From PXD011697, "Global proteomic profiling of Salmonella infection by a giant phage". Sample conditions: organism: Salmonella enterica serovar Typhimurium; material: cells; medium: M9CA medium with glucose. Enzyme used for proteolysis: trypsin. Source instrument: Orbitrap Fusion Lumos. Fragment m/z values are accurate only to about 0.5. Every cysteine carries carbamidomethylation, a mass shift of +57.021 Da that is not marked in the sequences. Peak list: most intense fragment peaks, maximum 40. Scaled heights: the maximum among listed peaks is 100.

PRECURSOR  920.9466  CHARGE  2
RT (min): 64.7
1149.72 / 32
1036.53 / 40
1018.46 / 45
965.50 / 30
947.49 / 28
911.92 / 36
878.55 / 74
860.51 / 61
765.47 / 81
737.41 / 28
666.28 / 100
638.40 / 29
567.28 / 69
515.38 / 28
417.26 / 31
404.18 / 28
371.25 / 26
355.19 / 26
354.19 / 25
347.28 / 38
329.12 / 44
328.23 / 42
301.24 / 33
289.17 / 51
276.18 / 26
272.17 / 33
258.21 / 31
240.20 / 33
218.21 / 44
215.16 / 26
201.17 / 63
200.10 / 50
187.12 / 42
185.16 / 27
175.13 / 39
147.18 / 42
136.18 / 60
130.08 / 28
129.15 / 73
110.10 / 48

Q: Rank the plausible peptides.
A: GGVSHEVVLSAIADCQQA
Reliability: secure
Could also be: none found

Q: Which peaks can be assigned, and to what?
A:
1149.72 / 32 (b12)
1036.53 / 40 (b11)
1018.46 / 45 (?)
965.50 / 30 (b10)
947.49 / 28 (b10-H2O)
911.92 / 36 (p-H2O(2+))
878.55 / 74 (b9)
860.51 / 61 (b9-H2O)
765.47 / 81 (b8)
737.41 / 28 (a8)
666.28 / 100 (b7)
638.40 / 29 (a7)
567.28 / 69 (b6)
515.38 / 28 (?)
417.26 / 31 (?)
404.18 / 28 (?)
371.25 / 26 (?)
355.19 / 26 (?)
354.19 / 25 (?)
347.28 / 38 (?)
329.12 / 44 (?)
328.23 / 42 (y3-H2O)
301.24 / 33 (b4)
289.17 / 51 (?)
276.18 / 26 (?)
272.17 / 33 (?)
258.21 / 31 (?)
240.20 / 33 (?)
218.21 / 44 (y2)
215.16 / 26 (?)
201.17 / 63 (?)
200.10 / 50 (y2-H2O)
187.12 / 42 (?)
185.16 / 27 (?)
175.13 / 39 (?)
147.18 / 42 (?)
136.18 / 60 (?)
130.08 / 28 (?)
129.15 / 73 (?)
110.10 / 48 (H immonium)

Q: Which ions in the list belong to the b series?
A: b4, b6, b7, b8, b9, b10, b11 and b12.

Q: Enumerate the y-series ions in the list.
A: y2.